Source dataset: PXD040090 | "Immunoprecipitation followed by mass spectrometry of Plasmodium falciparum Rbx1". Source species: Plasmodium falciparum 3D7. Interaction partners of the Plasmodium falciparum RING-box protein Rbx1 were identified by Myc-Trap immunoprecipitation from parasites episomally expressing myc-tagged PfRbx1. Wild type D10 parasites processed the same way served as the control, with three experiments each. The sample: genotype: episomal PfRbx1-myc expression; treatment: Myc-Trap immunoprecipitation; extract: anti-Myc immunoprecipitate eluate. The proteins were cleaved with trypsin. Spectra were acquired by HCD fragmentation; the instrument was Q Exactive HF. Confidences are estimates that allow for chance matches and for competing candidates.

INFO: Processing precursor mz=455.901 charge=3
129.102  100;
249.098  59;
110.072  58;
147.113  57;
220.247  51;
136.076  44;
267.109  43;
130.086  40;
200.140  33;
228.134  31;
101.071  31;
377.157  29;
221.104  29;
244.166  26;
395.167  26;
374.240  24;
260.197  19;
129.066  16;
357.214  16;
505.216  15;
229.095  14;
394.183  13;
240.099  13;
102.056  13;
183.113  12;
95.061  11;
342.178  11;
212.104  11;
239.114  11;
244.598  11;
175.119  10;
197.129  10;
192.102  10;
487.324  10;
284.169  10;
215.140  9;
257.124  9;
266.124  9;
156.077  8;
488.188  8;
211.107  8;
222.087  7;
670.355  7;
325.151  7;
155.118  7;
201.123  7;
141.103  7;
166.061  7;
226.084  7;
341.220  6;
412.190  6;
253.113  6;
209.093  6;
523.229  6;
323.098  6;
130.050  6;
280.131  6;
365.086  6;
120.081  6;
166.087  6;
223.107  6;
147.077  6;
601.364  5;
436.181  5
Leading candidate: EHQQQNNINIK (0.99)
Chemical formula: C56H92N20O20
Bond coverage: 8 of 10
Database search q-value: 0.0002
Residues whose order the peaks leave open: E1-H2, Q5-N6
Peak identities:
- immonium Q, 101.07
- a1, 102.06
- immonium H, 110.07
- y1-H2O, 129.10
- y1-NH3, 130.09
- y1, 147.11
- int. NI-CO, 200.14
- int. NI, 228.13
- int. NN, 229.10
- a2, 239.11
- y4²⁺, 244.17
- b2-H2O, 249.10
- b4-H2O²⁺, 253.11
- int. QQ, 257.12
- y2, 260.20
- int. HQ, 266.12
- b2, 267.11
- int. INI, 341.22
- int. NNI, 342.18
- y3-NH3, 357.21
- y3, 374.24
- b3-H2O, 377.16
- int. HQQ, 394.18
- b3, 395.17
- y4, 487.32
- b4-H2O, 505.22
- b4, 523.23
- y5, 601.36